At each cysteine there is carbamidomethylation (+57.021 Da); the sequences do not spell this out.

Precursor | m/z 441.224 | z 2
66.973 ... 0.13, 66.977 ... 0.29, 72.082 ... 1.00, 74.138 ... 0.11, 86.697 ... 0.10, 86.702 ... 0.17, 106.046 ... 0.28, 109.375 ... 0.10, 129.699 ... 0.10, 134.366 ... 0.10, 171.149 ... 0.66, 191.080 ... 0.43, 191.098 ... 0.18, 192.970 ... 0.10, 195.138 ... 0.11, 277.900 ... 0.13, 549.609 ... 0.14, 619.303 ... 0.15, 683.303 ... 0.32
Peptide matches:
  VVGSTM(ox)GSK - 0.60
Observed mass: 880.433 Da
Peak assignments:
72.082	Imm-V
171.149	a2
619.303	y7-CH4SO
683.303	y7

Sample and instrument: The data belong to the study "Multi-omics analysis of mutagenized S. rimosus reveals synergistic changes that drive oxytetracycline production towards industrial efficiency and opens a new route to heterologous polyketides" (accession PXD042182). Species sampled: Streptomyces rimosus subsp. rimosus. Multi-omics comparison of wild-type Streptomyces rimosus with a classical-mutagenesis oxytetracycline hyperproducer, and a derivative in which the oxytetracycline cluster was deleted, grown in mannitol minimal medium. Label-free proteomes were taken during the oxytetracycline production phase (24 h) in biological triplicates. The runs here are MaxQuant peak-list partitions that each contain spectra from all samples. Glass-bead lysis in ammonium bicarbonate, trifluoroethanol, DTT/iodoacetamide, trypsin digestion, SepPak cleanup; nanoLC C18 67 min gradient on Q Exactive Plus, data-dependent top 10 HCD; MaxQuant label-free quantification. The sample: material: cells. The digesting enzyme was trypsin. The peak lists were processed by MaxQuant, which moves fragments of known charge to their 1+ m/z.